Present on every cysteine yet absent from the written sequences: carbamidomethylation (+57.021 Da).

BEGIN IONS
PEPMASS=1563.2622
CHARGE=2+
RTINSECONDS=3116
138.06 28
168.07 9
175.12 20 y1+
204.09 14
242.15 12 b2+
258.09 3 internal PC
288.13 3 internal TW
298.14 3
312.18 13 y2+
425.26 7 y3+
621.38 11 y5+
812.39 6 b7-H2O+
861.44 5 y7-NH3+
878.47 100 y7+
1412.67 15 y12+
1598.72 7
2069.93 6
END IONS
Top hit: LQETATWLLSQQQADGSFQDPCPVIHR, probability 0.90
Molecular formula: C136H209N39O44S
Theoretical neutral mass: 3124.5036 Da
Precursor mass error: +2.0 ppm
Share of listed intensity explained: 75%
Backbone bonds with an ion: 7 of 26
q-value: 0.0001
Protein match: C4a anaphylatoxin (LOC100059239, A0A9L0R7H5)
Measured neutral mass: 3124.510 Da
Stretches of unproven order: L1-Q2, E3-D15, G16-D20, P21-C22, P23-V24

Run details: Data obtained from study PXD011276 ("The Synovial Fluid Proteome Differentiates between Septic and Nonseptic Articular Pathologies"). The sample analysed here came from Equus caballus. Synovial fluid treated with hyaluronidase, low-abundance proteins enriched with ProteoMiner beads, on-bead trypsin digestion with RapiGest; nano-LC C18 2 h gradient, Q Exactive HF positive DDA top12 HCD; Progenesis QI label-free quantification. The sample: material: synovial fluid; health: healthy; collection: post mortem, abattoir; extract: ProteoMiner low-abundance protein enrichment, on-bead tryptic digest. Proteins were proteolysed with trypsin.